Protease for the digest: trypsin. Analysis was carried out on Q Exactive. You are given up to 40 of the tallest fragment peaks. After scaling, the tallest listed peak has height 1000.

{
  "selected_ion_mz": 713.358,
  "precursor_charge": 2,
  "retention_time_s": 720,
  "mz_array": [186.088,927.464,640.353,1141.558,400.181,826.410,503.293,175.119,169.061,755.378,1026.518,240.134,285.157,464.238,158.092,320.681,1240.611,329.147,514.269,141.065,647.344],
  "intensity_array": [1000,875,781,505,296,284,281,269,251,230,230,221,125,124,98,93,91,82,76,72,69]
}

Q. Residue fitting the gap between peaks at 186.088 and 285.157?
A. The observed gap, 99.069, agrees with the residue mass of valine (V), 99.068.

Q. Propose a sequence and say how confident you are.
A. ANVDVTADHGTVAR (99%)

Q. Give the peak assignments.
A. 175.119: y1; 503.293: y5; 640.353: y6; 755.378: y7; 826.410: y8; 927.464: y9; 464.238: y9²⁺; 1026.518: y10; 1141.558: y11; 1240.611: y12; 186.088: b2; 285.157: b3; 400.181: b4; 169.061: b2-NH3; 158.092: a2; 329.147: internal-NVD